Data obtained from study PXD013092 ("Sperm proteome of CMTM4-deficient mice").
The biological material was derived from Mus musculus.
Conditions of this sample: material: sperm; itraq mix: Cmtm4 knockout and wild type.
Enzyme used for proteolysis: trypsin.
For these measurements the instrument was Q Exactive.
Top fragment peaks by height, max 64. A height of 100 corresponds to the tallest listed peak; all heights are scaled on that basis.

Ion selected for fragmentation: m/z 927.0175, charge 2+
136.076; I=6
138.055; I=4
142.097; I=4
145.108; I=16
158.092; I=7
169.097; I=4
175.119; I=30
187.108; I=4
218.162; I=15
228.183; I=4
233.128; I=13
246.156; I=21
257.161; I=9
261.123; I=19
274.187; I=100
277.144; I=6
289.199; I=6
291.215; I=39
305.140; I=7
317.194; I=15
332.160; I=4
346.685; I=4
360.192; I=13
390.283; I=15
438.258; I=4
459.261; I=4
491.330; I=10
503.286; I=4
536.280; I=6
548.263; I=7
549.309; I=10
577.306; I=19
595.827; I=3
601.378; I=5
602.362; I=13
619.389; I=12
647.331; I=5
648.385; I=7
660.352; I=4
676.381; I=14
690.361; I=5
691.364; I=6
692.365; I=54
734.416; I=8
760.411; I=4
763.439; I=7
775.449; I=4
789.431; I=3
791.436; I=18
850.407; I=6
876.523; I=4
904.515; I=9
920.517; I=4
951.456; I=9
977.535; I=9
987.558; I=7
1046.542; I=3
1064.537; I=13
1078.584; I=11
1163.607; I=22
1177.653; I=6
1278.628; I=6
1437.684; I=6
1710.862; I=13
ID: [iTRAQ4plex]-TAPYVVTGSVDQTVK[iTRAQ4plex] 0.99
PTMs: an iTRAQ 4-plex tag on the N-terminus and an iTRAQ 4-plex tag on K15
Formula: C77[13C]6H137N19[15N]2O26
Monoisotopic mass: 1852.0186 Da
Matched intensity: 57%
Cleavages seen: 12 of 14
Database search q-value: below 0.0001
Source protein: Platelet-activating factor acetylhydrolase IB subunit beta (Pafah1b1, P63005)
Position in protein: 391-405
Taxon: Mus musculus
Observed mass: 1852.020 Da
Stretches of unproven order: P3-Y4, S9-V10
Labelled peaks: 291.215 (y1), 390.283 (y2), 491.330 (y3), 619.389 (y4), 734.416 (y5), 920.517 (y7), 977.535 (y8), 1078.584 (y9), 1177.653 (y10), 246.156 (b1), 317.194 (b2), 577.306 (b4), 676.381 (b5), 775.449 (b6), 274.187 (y1-NH3), 601.378 (y4-H2O), 602.362 (y4-NH3), 760.411 (y13-NH3^2), 218.162 (a1), 289.199 (a2), 648.385 (a5), 169.097 (AP internal), 187.108 (SV internal), 233.128 (PY-CO internal), 261.123 (PY internal), 332.160 (APY internal), 360.192 (PYV internal), 459.261 (PYVV internal), 136.076 (immonium Y), 145.108 (cleaved tag)